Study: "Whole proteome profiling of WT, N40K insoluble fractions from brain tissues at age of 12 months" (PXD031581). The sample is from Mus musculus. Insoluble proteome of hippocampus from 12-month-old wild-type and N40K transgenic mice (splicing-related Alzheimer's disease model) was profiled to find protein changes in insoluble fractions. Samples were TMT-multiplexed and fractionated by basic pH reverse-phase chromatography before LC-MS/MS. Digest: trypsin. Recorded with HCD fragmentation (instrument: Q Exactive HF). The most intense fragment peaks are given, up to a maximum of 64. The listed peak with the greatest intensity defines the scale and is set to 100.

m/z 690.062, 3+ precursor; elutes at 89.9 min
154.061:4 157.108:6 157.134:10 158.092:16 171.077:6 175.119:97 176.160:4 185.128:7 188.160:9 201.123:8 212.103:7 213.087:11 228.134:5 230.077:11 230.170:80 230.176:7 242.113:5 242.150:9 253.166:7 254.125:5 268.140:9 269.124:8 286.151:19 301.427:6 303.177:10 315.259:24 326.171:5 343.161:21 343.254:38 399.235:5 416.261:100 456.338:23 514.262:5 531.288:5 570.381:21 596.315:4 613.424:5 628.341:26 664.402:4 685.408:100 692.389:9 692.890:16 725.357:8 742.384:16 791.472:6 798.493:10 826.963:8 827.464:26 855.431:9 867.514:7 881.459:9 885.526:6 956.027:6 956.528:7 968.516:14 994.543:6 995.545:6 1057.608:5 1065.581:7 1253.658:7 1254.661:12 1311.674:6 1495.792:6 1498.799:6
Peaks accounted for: 175.12 = y1 +R; 303.18 = y2 +Q; 416.26 = y3 +I; 531.29 = y4 +N(deam); 628.34 = y5 +P; 742.38 = y6 +N; 692.39 = y12(2+); 1498.80 = y13 +D; 343.25 = b1 +(tmt)-L; 456.34 = b2 +L; 570.38 = b3 +N; 685.41 = b4 +D; 798.49 = b5 +I; 885.53 = b6 +S; 1057.61 = b8 +TA; 826.96 = b13(2+); 157.11 = y1-18; 158.09 = y1-17; 286.15 = y2-17; 399.24 = y3-17; 514.26 = y4-17; 725.36 = y6-17; 881.46 = y7-17; 994.54 = y8-17; 1065.58 = y9-17; 1253.66 = y11-17; 867.51 = b6-18; 315.26 = a1; 157.13 = internal-AL-28; 185.13 = internal-AL; 201.12 = internal-IS; 212.10 = internal-NP; 213.09 = internal-PN(deam); 228.13 = internal-LN; 230.08 = internal-ND; 242.15 = internal-IQ; 326.17 = internal-PN(deam)I; 343.16 = internal-LND; 230.17 = cleaved tag; 995.55 = y8-17 isotope
Peptide: (tmt)-LLNDISTALRNPN(deam)IQR (high)
Mods: a TMT 6/10/11-plex tag on the N-terminus and deamidation on N13; Chemical formula: C86[13C]4H155N26[15N]O28; Calculated mass: 2067.1639 Da; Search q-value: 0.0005; Organism: Mus musculus; Precursor neutral mass: 2067.164 Da; Order not fixed by the main ion series: T7-A8, L9-R10